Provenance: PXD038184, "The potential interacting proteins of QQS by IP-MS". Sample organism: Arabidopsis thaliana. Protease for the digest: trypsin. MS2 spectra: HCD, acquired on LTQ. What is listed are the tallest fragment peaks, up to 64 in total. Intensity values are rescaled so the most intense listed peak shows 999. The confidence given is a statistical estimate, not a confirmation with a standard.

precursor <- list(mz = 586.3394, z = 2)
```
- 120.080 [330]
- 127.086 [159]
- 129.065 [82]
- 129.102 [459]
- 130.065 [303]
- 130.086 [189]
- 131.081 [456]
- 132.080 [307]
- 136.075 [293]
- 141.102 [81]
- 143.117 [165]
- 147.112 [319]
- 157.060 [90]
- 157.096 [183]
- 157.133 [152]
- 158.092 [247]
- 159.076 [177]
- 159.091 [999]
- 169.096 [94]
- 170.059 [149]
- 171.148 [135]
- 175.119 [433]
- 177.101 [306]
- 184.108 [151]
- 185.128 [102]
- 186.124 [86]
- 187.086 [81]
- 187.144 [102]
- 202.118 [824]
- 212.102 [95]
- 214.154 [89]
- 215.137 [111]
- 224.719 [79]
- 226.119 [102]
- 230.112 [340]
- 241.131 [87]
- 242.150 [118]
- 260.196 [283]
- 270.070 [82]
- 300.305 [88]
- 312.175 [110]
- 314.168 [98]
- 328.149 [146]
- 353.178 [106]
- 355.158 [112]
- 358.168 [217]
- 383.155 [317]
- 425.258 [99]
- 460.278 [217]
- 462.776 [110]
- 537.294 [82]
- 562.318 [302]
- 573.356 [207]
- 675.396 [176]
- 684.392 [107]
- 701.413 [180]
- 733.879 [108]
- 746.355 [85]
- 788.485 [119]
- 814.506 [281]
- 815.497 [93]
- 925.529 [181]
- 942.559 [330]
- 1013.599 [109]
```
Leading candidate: (+57.02)-TAQLQLAEIK, probability 85%
Error: +2.9 ppm
Share of listed intensity explained: 40%
Bond coverage: 8 of 9
Precursor neutral mass: 1170.664 Da
Order taken from the database: A7-E8
Peak identities:
```
- 120.080 [330] [?]
- 127.086 [159] [?]
- 129.065 [82] [?]
- 129.102 [459] [y1-H2O]
- 130.065 [303] [?]
- 130.086 [189] [y1-NH3]
- 131.081 [456] [a1]
- 132.080 [307] [?]
- 136.075 [293] [?]
- 141.102 [81] [?]
- 143.117 [165] [?]
- 147.112 [319] [y1]
- 157.060 [90] [?]
- 157.096 [183] [?]
- 157.133 [152] [?]
- 158.092 [247] [?]
- 159.076 [177] [b1]
- 159.091 [999] [?]
- 169.096 [94] [?]
- 170.059 [149] [?]
- 171.148 [135] [?]
- 175.119 [433] [?]
- 177.101 [306] [?]
- 184.108 [151] [?]
- 185.128 [102] [?]
- 186.124 [86] [?]
- 187.086 [81] [?]
- 187.144 [102] [?]
- 202.118 [824] [a2]
- 212.102 [95] [b2-H2O]
- 214.154 [89] [?]
- 215.137 [111] [?]
- 224.719 [79] [?]
- 226.119 [102] [?]
- 230.112 [340] [b2]
- 241.131 [87] [?]
- 242.150 [118] [?]
- 260.196 [283] [y2]
- 270.070 [82] [?]
- 300.305 [88] [?]
- 312.175 [110] [?]
- 314.168 [98] [internal LAE]
- 328.149 [146] [?]
- 353.178 [106] [?]
- 355.158 [112] [?]
- 358.168 [217] [b3]
- 383.155 [317] [?]
- 425.258 [99] [?]
- 460.278 [217] [y4]
- 462.776 [110] [y8-H2O 2+]
- 537.294 [82] [?]
- 562.318 [302] [?]
- 573.356 [207] [y5]
- 675.396 [176] [?]
- 684.392 [107] [y6-NH3]
- 701.413 [180] [y6]
- 733.879 [108] [?]
- 746.355 [85] [?]
- 788.485 [119] [?]
- 814.506 [281] [y7]
- 815.497 [93] [?]
- 925.529 [181] [y8-NH3]
- 942.559 [330] [y8]
- 1013.599 [109] [y9]
```